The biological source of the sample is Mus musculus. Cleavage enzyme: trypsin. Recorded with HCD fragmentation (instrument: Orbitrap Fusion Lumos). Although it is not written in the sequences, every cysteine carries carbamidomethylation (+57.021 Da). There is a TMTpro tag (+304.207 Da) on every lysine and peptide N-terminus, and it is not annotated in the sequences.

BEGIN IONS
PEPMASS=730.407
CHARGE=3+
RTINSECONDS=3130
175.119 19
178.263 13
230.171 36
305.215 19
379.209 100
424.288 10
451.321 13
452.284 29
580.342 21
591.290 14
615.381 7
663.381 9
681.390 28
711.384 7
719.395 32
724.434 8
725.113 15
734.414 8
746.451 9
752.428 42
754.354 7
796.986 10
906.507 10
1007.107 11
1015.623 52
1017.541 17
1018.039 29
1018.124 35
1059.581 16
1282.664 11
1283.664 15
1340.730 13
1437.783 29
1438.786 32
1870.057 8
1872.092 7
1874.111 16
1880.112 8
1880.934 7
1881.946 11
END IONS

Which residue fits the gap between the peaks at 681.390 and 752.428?
Between the peaks lies a gap of 71.038, matching alanine (A), for which the residue mass is 71.037.

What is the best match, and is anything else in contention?
FQTAPPGKYPN[Deamidated]GFR
Assignment confidence: 99%

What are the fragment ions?
379.209,y3
752.428,b4
719.395,y10²⁺
1438.786,y10 isotope
452.284,b1
1437.783,y10
681.390,b3
580.342,b2
305.215,whole tag
175.119,y1
591.290,y5
1340.730,y9
424.288,a1
663.381,b3-H2O
734.414,b4-H2O
724.434,a4
754.354,y6

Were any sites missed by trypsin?
Uncut after K8; total 1.

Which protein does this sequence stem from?
Mitochondrial carnitine/acylcarnitine carrier protein (Slc25a20, Q9Z2Z6), residues 237 to 250.

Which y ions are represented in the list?
y1, y3, y5, y6, y9 and y10.